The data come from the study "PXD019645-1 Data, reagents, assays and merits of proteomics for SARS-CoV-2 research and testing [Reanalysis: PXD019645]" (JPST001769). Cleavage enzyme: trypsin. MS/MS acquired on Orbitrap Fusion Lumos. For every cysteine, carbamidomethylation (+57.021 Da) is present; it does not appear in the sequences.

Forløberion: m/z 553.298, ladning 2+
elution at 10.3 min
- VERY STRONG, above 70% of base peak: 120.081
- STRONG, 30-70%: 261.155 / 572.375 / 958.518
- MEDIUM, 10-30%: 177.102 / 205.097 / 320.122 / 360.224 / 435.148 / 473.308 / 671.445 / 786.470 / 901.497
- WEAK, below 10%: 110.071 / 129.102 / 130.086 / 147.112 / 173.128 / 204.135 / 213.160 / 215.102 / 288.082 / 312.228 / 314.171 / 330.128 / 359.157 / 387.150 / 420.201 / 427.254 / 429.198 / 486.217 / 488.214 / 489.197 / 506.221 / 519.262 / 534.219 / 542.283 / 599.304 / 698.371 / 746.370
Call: FGDDVVLVGGK
Match confidence: firm
Close rivals: n/a
Elemental formula: C50H80N12O16
Theoretical neutral mass: 1104.5815 Da
Explained intensity: 92%
Measured neutral mass: 1104.581 Da
Residues the ladder does not order: none
Explained peaks: 120.081 (imm(F)), 958.518 (y_10), 261.155 (y_3), 572.375 (y_6), 473.308 (y_5), 360.224 (y_4), 901.497 (y_9), 205.097 (b_2), 671.445 (y_7), 786.470 (y_8), 177.102 (a_2), 435.148 (b_4), 320.122 (b_3), 429.198 (int DDVV), 506.221 (a_5), 129.102 (y_1-H2O), 204.135 (y_2), 387.150 (int GDDV), 314.171 (int DVV), 534.219 (b_5), 147.112 (y_1), 288.082 (int GDD), 330.128 (int DDV), 213.160 (int VL), 312.228 (int VVL), 427.254 (int DVVL), 215.102 (int DV), 130.086 (y_1-NH3), 746.370 (b_7)